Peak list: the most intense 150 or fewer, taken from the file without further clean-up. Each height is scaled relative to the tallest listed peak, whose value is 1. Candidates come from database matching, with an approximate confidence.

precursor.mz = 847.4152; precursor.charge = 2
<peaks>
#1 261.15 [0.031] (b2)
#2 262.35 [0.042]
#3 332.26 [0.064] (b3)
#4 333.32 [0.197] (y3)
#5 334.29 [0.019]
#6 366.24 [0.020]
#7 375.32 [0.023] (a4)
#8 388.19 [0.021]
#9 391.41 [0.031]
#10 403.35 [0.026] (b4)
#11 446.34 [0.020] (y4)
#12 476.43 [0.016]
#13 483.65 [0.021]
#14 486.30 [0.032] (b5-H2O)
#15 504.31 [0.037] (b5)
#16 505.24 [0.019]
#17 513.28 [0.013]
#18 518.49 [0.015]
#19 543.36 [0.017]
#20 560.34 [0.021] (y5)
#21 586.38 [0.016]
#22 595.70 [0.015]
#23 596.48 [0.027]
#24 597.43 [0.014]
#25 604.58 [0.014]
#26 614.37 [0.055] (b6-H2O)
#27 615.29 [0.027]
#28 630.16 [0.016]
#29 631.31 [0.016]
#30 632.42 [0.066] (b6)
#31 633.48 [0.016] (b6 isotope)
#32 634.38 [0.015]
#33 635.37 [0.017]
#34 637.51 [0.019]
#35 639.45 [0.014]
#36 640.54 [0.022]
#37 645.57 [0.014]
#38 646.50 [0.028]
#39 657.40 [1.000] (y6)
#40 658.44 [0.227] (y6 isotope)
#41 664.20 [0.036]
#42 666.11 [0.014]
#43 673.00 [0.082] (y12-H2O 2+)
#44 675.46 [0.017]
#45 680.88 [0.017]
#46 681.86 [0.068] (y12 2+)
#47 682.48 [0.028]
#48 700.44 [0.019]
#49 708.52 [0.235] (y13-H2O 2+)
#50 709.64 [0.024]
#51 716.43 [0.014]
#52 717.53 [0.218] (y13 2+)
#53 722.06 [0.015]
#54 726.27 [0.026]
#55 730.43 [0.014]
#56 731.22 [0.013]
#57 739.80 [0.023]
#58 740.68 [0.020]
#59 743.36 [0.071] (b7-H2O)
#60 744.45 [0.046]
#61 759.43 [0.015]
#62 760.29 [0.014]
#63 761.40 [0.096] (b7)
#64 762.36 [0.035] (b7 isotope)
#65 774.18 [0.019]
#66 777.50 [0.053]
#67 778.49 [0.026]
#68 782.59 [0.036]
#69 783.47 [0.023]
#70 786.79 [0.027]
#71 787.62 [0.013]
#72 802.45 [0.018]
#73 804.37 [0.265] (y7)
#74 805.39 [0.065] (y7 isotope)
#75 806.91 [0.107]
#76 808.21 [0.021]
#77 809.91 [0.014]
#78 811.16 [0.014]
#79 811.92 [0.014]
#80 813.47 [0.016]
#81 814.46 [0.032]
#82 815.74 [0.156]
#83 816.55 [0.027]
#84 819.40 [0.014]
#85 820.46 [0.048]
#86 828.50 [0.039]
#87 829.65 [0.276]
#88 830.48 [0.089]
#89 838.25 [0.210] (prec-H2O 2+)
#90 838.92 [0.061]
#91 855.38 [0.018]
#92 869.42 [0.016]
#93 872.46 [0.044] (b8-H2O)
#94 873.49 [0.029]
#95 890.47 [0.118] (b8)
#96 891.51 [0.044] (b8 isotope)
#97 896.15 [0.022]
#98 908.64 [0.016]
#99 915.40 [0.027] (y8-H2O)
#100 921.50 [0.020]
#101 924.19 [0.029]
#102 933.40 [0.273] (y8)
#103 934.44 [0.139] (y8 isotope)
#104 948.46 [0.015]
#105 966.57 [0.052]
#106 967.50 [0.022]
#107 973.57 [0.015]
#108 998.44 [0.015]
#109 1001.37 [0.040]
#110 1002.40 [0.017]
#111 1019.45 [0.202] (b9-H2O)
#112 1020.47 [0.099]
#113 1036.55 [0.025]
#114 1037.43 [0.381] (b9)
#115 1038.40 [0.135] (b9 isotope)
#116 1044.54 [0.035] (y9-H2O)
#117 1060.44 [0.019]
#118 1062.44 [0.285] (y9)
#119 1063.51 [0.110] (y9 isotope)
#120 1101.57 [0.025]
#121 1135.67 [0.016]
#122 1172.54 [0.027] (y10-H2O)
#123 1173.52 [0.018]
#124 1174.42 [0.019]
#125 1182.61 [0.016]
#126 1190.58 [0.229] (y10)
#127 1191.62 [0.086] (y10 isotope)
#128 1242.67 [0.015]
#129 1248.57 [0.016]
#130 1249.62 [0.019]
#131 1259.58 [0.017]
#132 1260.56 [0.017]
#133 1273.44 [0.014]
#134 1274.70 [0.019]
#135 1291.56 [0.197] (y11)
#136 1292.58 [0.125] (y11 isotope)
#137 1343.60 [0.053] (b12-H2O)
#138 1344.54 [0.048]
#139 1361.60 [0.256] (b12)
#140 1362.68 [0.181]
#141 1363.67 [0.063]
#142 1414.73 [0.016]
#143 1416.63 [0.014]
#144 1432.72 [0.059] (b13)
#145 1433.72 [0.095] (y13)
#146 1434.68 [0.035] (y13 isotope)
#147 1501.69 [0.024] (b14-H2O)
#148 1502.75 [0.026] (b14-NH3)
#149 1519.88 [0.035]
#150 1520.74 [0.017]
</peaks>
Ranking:
  FIAATQEEM[Oxidation]PNIASR, probability 99%
Chemical formula: C72H116N20O25S; Explained intensity: 67%; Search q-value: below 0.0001; Neutral mass: 1692.816 Da; Order not fixed by the main ion series: F1-I2, S14-R15

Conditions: Organisms in this study: Bathymodiolus thermophilus and Bathymodiolus azoricus. Digestion protease: trypsin. Expect fragment mass errors of up to 0.5 m/z.